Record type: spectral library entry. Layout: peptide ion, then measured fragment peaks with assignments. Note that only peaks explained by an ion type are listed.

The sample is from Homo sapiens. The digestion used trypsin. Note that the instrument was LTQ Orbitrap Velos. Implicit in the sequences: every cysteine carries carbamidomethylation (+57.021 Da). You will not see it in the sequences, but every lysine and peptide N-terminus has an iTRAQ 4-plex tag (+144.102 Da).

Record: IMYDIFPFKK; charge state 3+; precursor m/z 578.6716
(104.053, 3%) <Imm-M>, (120.081, 56%) <Imm-F>, (136.076, 8%) <Imm-Y>,
(145.108, 32%) <intact tag>, (217.137, 10%) <FP-CO internal>, (230.199, 8%) <a1>,
(245.132, 6%) <FP internal>, (258.194, 16%) <b1>, (267.116, 8%) <MY-CO internal>,
(279.098, 8%) <YD internal>, (282.209, 4%) <y2²⁺>, (291.215, 36%) <y1>,
(295.110, 3%) <MY internal>, (355.744, 3%) <y3²⁺>, (389.235, 8%) <b2>,
(392.180, 3%) <YDI internal>, (404.270, 80%) <y4²⁺>, (410.138, 21%) <MYD internal>,
(477.805, 31%) <y5²⁺>, (517.331, 7%) <PFK internal>, (523.220, 8%) <MYDI internal>,
(524.300, 6%) <a3>, (534.347, 12%) <y6²⁺>, (552.297, 10%) <b3>,
(563.412, 21%) <y2>, (591.860, 5%) <y7²⁺>, (667.325, 100%) <b4>,
(673.392, 9%) <y8²⁺>, (710.481, 16%) <y3>, (738.912, 8%) <y9²⁺>,
(752.412, 4%) <a5>, (780.408, 21%) <b5>, (807.534, 84%) <y4>,
(927.478, 3%) <b6>, (954.602, 12%) <y5>
Confidence: 0.99

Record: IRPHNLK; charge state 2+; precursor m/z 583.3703
(110.071, 16%) <Imm-H>, (112.086, 15%) <Imm-R-NH3>, (145.107, 51%) <intact tag>,
(230.198, 9%) <a1>, (235.118, 43%) <PH internal>, (252.108, 8%) <HN internal>,
(258.192, 14%) <b1>, (291.214, 100%) <y1>, (349.160, 11%) <PHN internal>,
(381.727, 7%) <b5²⁺>, (386.297, 7%) <a2>, (397.266, 23%) <b2-NH3>,
(404.297, 32%) <y2>, (414.293, 29%) <b2>, (462.243, 8%) <PHNL internal>,
(501.313, 13%) <y3-NH3>, (518.340, 42%) <y3>, (574.859, 17%) <precursor-NH3²⁺>,
(620.411, 6%) <a4>, (631.376, 9%) <b4-NH3>, (648.409, 7%) <b4>,
(655.399, 18%) <y4>, (734.448, 7%) <a5>, (745.421, 9%) <b5-NH3>,
(746.415, 5%) <b5-NH3 iso1>, (752.451, 39%) <y5>, (762.447, 11%) <b5>,
(763.440, 7%) <b5 iso1>, (891.527, 10%) <y6-NH3>
Confidence: 0.99

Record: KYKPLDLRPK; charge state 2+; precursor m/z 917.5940
(145.109, 11%) <intact tag>, (211.145, 2%) <PL internal>, (270.194, 8%) <LR internal>,
(291.216, 9%) <y1>, (326.174, 1%) <PLD internal>, (370.260, 2%) <y2-H2O>,
(388.270, 42%) <y2>, (417.309, 5%) <b1>, (436.270, 2%) <YK internal>,
(527.344, 4%) <y3-NH3>, (544.373, 3%) <y3>, (552.378, 6%) <a2>,
(580.373, 4%) <b2>, (589.372, 8%) <b6²⁺>, (595.356, 3%) <PLDLR internal>,
(598.370, 2%) <KPLD internal>, (640.429, 8%) <y4-NH3>, (657.457, 100%) <y4>,
(723.959, 1%) <b8²⁺>, (755.456, 2%) <y5-NH3>, (772.482, 2%) <y5>,
(824.577, 9%) <a3>, (852.571, 10%) <b3>, (965.604, 1%) <y7-NH3>,
(982.622, 10%) <y7>, (1177.738, 8%) <b6>, (1254.816, 2%) <y8>,
(1417.886, 3%) <y9>
Confidence: 0.99